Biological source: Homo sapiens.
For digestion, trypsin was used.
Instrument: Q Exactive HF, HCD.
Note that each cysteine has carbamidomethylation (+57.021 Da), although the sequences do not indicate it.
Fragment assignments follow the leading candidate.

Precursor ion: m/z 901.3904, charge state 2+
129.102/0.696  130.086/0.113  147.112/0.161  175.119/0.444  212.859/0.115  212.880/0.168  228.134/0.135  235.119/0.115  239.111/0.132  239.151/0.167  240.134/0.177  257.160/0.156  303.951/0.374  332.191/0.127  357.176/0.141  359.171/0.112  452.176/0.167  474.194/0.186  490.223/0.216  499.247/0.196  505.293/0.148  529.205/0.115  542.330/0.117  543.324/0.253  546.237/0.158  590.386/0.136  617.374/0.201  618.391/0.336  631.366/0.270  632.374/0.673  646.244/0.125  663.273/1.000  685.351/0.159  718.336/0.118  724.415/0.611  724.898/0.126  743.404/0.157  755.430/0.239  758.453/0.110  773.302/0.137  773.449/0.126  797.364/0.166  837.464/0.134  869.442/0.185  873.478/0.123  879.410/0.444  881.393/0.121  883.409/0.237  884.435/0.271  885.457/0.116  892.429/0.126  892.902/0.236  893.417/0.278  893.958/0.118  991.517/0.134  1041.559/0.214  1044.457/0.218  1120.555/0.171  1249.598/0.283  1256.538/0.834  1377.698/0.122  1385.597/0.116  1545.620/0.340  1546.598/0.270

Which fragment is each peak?
ion	m/z
y1	175.119
b2-H2O	239.151
b2-NH3	240.134
b2	257.160
y4	490.223
b4-NH3	529.205
b4	546.237
y6	718.336
y12++	773.302
y7	881.393
y8	1044.457
y10	1256.538
y11	1385.597
y12	1545.620

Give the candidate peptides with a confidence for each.
* KQCEPDYYLDEADR | near certain